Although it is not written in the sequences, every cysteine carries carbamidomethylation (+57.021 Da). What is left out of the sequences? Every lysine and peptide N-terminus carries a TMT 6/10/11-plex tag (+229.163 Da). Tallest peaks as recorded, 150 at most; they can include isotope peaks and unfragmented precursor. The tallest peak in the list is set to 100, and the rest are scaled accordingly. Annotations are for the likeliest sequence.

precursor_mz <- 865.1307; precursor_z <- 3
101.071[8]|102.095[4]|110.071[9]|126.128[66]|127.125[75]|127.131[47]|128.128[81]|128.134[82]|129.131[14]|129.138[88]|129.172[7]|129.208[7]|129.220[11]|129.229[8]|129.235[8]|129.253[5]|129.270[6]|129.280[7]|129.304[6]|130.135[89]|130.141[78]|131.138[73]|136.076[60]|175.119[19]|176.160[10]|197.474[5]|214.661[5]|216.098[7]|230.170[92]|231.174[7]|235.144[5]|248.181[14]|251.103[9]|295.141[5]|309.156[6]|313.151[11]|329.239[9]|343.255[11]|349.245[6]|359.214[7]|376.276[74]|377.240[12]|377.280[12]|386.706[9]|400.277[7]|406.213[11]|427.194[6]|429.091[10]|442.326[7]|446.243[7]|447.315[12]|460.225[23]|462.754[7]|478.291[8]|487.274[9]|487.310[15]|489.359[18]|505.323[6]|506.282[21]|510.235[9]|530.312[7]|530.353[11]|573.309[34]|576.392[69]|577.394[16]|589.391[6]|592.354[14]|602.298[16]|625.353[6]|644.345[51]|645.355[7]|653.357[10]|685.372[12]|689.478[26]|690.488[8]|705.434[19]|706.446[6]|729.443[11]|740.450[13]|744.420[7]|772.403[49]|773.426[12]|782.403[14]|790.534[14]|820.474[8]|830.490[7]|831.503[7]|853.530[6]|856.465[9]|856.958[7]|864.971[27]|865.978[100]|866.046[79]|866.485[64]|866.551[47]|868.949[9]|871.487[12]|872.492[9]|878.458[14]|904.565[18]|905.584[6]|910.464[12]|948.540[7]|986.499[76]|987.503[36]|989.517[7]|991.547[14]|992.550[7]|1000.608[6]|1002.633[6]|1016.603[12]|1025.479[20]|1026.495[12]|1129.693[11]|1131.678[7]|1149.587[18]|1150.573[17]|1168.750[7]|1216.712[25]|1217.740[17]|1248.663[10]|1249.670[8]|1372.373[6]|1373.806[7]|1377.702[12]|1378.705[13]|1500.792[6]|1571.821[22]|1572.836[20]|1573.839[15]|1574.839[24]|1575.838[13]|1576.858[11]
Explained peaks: 230.170 (tag ion), 130.135 (tag reporter), 129.138 (tag reporter), 128.134 (tag reporter), 128.128 (tag reporter), 130.141 (tag reporter), 986.499 (b(7)), 127.125 (tag reporter), 376.276 (y(1)), 131.138 (tag reporter), 576.392 (y(3)), 126.128 (tag reporter), 136.076 (imm. Y), 644.345 (b(4)), 772.403 (b(5)), 127.131 (tag reporter), 987.503 (b(7) iso1), 573.309 (b(3)), 689.478 (y(4)), 1216.712 (y(9)), 460.225 (b(2)), 489.359 (y(2)), 904.565 (y(6)), 577.394 (y(3) iso1), 129.131 (tag reporter), 377.280 (y(1) iso1), 313.151 (internal-PSQ), 690.488 (y(4) iso1), 101.071 (imm. Q), 231.174 (tag ion iso1), 427.194 (internal-PSQN), 295.141 (internal-PSQ-H2O)
ID: DDIAQVDYVEPSQNTISLK
Posterior probability: 99%
Other contenders: nothing close
Modified residues: only the fixed ones | Molecular formula: C108[13C]8H187N25[15N]2O39 | Theoretical neutral mass: 2592.3689 Da | Precursor mass error: +0.5 ppm | Share of listed intensity explained: 52% | Bonds covered: 11 of 18 | Protein match: Transcription elongation factor SPT5 (Supt5h, A0A8I5ZR84) | Residues: 287-305 | Species: Rattus norvegicus | Residues the ladder does not order: D1-D2, V6-D7, Y8-E10, P11-Q13, N14-T15

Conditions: The specimen is from Rattus norvegicus. Conditions of this sample: strain: INS-1E; material: cell lysate; medium: Krebs-Ringer bicarbonate HEPES buffer; multiplexed conditions: high glucose 16.7 mM and low glucose 2.5 mM at 5, 30 and 60 min. The peptides come from proteins digested with trypsin. Measured on LTQ Orbitrap Elite.